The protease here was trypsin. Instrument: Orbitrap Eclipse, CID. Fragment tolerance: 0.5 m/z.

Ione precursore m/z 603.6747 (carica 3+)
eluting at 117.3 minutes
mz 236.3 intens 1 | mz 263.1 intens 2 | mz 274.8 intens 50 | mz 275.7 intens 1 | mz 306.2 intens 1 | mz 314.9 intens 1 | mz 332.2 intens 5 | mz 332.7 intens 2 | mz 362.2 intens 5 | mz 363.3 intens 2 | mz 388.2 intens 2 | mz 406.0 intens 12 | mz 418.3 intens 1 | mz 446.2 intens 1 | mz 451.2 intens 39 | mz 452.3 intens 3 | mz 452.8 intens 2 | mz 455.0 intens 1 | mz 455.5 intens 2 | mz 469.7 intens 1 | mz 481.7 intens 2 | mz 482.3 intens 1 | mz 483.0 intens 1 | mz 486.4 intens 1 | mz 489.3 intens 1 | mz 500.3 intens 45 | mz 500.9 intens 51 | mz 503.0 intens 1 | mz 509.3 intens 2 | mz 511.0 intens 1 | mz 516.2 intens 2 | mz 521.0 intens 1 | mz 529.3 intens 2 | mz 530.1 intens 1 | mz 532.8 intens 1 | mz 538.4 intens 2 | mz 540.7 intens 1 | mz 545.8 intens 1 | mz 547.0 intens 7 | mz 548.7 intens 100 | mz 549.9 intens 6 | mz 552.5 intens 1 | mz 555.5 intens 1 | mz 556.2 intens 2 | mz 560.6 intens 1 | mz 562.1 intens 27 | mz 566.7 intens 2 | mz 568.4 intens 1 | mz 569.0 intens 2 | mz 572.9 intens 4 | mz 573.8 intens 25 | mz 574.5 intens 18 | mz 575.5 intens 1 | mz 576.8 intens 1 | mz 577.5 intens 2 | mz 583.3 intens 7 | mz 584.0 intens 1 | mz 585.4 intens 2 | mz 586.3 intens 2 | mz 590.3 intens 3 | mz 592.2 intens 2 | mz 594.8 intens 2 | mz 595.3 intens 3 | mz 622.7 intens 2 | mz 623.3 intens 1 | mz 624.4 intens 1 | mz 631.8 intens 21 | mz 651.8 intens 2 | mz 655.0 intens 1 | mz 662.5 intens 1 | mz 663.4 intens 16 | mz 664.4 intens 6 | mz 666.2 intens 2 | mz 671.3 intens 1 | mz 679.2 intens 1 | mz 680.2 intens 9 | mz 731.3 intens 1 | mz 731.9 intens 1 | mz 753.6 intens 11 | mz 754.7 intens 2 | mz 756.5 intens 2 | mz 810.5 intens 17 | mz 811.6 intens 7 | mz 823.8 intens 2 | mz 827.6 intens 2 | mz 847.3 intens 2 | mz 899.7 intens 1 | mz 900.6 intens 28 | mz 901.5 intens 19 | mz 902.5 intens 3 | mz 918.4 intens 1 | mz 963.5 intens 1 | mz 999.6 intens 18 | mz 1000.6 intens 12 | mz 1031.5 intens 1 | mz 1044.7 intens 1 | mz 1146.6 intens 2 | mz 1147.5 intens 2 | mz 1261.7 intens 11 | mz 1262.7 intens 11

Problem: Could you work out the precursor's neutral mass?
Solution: Mass (neutral) 1808.002 Da, computed as (m/z − 1.00728) × 3.

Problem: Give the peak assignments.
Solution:
- y2 +PK(tmtpro), 548.7
- y2^2, 274.8
- y3 +D, 663.4
- y3^2, 332.2
- y4 +F, 810.5
- y4^2, 406.0
- y5^2 +V, 455.5
- b3 +(tmtpro)-LGD, 590.3
- b4 +Y, 753.6
- b5 +F, 900.6
- b6 +V, 999.6
- b6^2, 500.3
- b7^2 +F, 573.8
- b8 +D, 1261.7
- b8^2, 631.8
- b9^2 +P, 680.2
- b5^2 or y1, 451.2
- y3 isotope, 664.4
- b4 isotope, 754.7
- y4 isotope, 811.6
- b5 isotope, 901.5
- b6 isotope, 1000.6

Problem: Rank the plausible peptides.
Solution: (tmtpro)-LGDYFVFDPK(tmtpro) (prob. 0.99)